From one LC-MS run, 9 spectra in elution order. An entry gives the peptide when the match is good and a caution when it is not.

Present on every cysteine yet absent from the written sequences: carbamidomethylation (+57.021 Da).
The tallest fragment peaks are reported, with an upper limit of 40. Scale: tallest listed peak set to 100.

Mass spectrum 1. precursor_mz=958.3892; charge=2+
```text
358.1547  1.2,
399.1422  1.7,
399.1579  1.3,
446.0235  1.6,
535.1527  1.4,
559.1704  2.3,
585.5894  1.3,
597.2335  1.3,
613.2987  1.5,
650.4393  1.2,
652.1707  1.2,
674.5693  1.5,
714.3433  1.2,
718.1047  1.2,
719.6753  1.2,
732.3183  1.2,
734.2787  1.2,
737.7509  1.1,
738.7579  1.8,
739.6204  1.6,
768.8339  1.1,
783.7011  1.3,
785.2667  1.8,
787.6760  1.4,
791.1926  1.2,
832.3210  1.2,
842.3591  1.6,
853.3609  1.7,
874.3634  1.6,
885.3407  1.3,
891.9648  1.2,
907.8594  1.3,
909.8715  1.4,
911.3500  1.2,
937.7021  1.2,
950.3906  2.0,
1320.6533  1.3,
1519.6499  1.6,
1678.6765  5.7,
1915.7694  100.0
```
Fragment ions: 714.3433 is y6; 874.3634 is y7; 907.8594 is y15++; 399.1422 is b3; 559.1704 is b4; 785.2667 is b6; 885.3407 is b15++; 1915.7694 is prec
Proposed peptides: {"THCCPEGSICDVEHSK": "90%"}
Neutral mass: 1914.764 Da

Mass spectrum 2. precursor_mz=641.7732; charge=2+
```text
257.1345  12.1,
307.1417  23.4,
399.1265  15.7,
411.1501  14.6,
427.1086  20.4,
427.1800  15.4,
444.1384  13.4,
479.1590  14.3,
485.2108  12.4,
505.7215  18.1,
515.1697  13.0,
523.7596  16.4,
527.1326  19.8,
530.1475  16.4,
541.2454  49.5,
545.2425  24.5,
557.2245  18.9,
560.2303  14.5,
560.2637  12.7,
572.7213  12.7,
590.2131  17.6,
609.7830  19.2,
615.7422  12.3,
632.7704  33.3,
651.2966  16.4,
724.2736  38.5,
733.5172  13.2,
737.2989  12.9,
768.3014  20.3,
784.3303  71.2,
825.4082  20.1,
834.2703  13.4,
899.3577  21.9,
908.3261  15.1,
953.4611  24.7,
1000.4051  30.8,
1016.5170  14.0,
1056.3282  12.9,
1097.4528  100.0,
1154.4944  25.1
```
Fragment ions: 307.1417 is y2; 541.2454 is y4; 784.3303 is y6; 899.3577 is y7; 1000.4051 is y8; 1097.4528 is y9; 632.7704 is prec-H2O++; 557.2245 is int(PTDNE)
Proposed peptides: {"QGPTDNEFSCK": "99%"}
Neutral mass: 1281.532 Da

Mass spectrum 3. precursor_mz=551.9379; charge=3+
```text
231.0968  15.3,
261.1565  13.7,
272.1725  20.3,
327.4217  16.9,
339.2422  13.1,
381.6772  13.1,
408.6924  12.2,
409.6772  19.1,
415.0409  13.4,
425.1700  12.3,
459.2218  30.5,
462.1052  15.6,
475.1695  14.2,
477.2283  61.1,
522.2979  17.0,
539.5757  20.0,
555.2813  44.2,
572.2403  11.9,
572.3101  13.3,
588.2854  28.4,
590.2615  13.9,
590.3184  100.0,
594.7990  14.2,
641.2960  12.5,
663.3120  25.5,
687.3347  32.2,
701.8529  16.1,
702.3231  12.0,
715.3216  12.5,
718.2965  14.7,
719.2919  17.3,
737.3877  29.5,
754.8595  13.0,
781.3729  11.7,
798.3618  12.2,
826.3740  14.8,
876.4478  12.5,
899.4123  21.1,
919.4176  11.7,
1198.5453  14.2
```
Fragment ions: 261.1565 is y2; 477.2283 is y4; 590.3184 is y5; 737.3877 is y6; 663.3120 is y11++; 572.3101 is b5; 687.3347 is b6; 408.6924 is b7++; 459.2218 is b8++; 590.2615 is y10-H2O++; 555.2813 is b5-NH3; 798.3618 is b7-H2O; 899.4123 is b8-H2O; 231.0968 is int(ET)
Proposed peptides: {"TNLKDDETFIESNK": "99%"}
Neutral mass: 1652.792 Da

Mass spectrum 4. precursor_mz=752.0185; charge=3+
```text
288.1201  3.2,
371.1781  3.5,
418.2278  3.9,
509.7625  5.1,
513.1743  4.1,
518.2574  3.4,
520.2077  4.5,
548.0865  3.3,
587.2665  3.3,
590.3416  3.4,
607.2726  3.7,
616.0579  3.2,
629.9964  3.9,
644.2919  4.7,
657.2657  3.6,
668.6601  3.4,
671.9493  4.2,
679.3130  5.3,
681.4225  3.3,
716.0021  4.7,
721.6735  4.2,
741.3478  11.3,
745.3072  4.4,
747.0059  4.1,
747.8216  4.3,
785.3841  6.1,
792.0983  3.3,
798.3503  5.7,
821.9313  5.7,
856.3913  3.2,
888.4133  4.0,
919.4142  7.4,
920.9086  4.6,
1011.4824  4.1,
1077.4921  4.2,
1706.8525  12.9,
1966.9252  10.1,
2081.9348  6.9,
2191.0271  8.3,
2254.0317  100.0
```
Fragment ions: 418.2278 is y4; 741.3478 is y7; 371.1781 is y7++; 785.3841 is y15++; 1706.8525 is y16; 1966.9252 is y18; 2081.9348 is y19; 288.1201 is b3; 798.3503 is b7; 587.2665 is y6-NH3; 2254.0317 is prec; 513.1743 is int(DMEH)
Proposed peptides: {"TADMEHLGIM(+15.99)GPMIHADVGDK": "65%", "TADMEHLGIMGPM(+15.99)IHADVGDK": "20%"}
The fragments leave the site open.
Neutral mass: 2253.034 Da

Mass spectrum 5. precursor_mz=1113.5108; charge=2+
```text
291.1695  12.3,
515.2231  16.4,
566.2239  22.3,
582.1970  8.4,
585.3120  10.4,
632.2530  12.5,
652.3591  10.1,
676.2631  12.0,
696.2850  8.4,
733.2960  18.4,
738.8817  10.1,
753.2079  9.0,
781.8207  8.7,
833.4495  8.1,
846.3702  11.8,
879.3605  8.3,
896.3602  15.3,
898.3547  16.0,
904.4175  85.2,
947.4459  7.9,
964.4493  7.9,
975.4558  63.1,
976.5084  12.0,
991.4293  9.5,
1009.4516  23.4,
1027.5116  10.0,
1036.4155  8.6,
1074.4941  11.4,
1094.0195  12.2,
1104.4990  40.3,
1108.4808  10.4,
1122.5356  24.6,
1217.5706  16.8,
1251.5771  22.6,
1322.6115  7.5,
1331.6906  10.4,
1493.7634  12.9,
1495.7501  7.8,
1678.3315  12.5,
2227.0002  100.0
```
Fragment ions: 291.1695 is y3; 566.2239 is y5; 904.4175 is y8; 975.4558 is y9; 1104.4990 is y10; 1217.5706 is y11; 733.2960 is b8; 896.3602 is b9; 1009.4516 is b10; 1122.5356 is b11; 1251.5771 is b12; 1322.6115 is b13; 676.2631 is y6-H2O; 947.4459 is y17-H2O++; 991.4293 is b10-H2O
Proposed peptides: {"ATAASDSEYIIEAPLQDCGSK": "90%"}
Neutral mass: 2225.007 Da

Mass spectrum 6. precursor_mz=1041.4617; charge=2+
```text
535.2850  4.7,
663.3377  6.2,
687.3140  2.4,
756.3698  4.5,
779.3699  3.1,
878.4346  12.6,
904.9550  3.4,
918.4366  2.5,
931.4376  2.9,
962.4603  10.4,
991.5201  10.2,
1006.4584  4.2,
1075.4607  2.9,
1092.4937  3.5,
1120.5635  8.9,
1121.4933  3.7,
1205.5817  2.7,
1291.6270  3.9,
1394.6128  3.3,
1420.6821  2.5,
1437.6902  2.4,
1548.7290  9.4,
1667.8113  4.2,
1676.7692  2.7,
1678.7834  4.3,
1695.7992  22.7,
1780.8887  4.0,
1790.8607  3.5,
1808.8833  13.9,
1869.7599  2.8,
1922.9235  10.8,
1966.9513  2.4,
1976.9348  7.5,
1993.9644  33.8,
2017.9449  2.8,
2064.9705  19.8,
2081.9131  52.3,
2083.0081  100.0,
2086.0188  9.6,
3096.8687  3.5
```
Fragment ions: 756.3698 is y6; 1006.4584 is y8; 1121.4933 is y9; 1394.6128 is y11; 1869.7599 is y16; 2081.9131 is prec
Proposed peptides: {"LVDSDGTCLDSYSM(+15.99)IFSR": "90%"}
Neutral mass: 2080.909 Da

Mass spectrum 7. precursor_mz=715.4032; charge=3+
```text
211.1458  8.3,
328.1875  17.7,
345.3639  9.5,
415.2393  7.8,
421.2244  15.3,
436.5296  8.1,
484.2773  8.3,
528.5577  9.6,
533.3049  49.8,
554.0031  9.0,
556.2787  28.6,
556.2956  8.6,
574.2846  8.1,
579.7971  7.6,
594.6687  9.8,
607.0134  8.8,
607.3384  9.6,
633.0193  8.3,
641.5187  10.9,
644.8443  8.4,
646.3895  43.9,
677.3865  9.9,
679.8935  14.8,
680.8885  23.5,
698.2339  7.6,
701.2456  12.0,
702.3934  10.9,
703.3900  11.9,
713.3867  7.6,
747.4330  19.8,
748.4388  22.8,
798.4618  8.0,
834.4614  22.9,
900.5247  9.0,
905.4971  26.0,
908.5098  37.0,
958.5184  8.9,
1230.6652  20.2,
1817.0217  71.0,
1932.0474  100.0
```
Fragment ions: 533.3049 is y5; 646.3895 is y6; 747.4330 is y7; 834.4614 is y8; 905.4971 is y9; 1230.6652 is y12; 679.8935 is y13++; 1817.0217 is y17; 1932.0474 is y18; 328.1875 is b3; 211.1458 is int(PL)
Proposed peptides: {"VIDPFTIKPLDASTILSSAR": "90%"}
Neutral mass: 2143.188 Da

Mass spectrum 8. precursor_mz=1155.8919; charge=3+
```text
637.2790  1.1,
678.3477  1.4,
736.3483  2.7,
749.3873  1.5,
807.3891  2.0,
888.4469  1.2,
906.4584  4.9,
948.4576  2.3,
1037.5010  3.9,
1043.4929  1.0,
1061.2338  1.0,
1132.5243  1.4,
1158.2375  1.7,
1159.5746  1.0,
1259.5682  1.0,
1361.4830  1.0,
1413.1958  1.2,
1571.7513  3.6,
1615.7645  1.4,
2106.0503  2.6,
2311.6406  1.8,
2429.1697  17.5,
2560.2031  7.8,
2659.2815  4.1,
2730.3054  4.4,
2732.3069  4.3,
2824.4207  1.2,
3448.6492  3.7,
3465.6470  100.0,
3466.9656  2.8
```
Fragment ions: 678.3477 is y6; 749.3873 is y7; 1043.4929 is y9; 1259.5682 is y11; 2429.1697 is y22; 2560.2031 is y23; 2659.2815 is y24; 2730.3054 is y25; 637.2790 is b6; 736.3483 is b7; 807.3891 is b8; 906.4584 is b9; 1037.5010 is b10; 948.4576 is b18++; 2106.0503 is b20; 888.4469 is b9-H2O; 1159.5746 is b22-H2O++; 3465.6470 is prec
Proposed peptides: {"TSGLDYVAVMPPHIADDLPLTESYMAAESMLK": "90%"}
Neutral mass: 3464.654 Da

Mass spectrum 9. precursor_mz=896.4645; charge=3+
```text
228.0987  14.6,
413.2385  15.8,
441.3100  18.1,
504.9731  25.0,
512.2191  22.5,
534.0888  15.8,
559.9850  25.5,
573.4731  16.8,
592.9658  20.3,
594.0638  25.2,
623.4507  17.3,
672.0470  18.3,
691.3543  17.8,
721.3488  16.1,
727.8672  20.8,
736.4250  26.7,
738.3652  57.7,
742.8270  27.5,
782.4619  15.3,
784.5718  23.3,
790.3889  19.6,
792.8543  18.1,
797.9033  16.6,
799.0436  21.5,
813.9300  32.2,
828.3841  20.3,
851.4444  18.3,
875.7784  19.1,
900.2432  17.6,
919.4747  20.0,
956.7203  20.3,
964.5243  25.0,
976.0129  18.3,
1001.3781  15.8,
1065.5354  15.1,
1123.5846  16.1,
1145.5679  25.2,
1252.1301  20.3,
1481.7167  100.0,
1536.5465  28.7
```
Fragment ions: 738.3652 is y6; 851.4444 is y7; 964.5243 is y8; 1252.1301 is y22++; 413.2385 is b4; 1481.7167 is b14; 797.9033 is b15++; 721.3488 is y6-NH3
Proposed peptides: {"ALDLFSDHAATPELLEILSEDLFK": "90%"}
Neutral mass: 2686.372 Da

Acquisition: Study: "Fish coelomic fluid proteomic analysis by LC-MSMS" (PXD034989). Proteins were subjected to digestion with trypsin. Instrument of acquisition: timsTOF Pro.